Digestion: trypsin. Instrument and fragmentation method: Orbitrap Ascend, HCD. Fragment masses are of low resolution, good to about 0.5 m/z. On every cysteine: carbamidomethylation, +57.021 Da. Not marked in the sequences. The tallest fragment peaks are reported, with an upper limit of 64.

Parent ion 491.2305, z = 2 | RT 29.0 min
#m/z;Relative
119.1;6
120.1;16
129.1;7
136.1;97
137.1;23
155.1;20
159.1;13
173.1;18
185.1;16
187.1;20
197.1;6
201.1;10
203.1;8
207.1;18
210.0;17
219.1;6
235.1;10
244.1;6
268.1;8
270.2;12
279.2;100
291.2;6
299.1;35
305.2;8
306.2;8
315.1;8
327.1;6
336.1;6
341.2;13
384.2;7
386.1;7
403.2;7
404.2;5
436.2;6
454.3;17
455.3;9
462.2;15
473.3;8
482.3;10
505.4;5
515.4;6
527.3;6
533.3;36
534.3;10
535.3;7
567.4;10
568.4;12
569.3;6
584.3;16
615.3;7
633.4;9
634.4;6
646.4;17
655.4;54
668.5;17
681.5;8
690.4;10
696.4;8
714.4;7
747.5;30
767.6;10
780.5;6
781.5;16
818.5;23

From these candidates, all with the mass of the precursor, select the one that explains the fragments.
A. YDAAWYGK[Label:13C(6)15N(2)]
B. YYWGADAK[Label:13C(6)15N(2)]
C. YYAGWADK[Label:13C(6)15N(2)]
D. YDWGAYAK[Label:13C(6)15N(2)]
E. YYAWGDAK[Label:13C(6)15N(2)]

The answer is YYAGWADK[Label:13C(6)15N(2)], option C.

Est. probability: 99%
Peaks accounted for: 155.1 y1, 159.1 immonium W, 270.2 y2, 299.1 a2, 327.1 b2, 341.2 y3, 482.3 p-H2O^2+, 527.3 y4, 584.3 y5, 655.4 y6, 818.5 y7